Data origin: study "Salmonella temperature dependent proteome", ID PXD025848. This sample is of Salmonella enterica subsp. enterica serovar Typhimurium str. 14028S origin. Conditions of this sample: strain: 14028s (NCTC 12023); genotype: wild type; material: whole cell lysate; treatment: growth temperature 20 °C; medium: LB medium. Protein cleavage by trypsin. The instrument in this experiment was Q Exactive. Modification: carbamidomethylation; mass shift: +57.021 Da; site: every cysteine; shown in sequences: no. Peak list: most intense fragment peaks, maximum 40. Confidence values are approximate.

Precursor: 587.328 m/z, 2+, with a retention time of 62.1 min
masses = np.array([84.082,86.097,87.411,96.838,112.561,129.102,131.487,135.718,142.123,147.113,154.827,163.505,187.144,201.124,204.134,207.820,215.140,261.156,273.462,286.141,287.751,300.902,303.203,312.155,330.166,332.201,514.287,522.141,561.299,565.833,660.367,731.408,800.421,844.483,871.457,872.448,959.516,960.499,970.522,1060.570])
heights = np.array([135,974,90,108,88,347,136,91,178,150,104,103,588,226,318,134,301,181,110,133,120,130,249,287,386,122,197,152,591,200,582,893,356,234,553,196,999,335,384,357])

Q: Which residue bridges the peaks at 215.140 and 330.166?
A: Subtraction gives 115.026, which matches the residue mass of aspartate (D) (115.027).

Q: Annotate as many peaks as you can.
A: 959.516 y9, 86.097 immonium L/I, 731.408 y7, 561.299 y5, 187.144 a2, 660.367 y6, 330.166 b3, 1060.570 y10, 129.102 y1-H2O, 215.140 b2, 312.155 b3-H2O, 844.483 y8, 514.287 b5, 261.156 y2, 147.113 y1, 84.082 immonium K-NH3

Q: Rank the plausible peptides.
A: {"LTDLAVSNVNK": "very high, 99%"}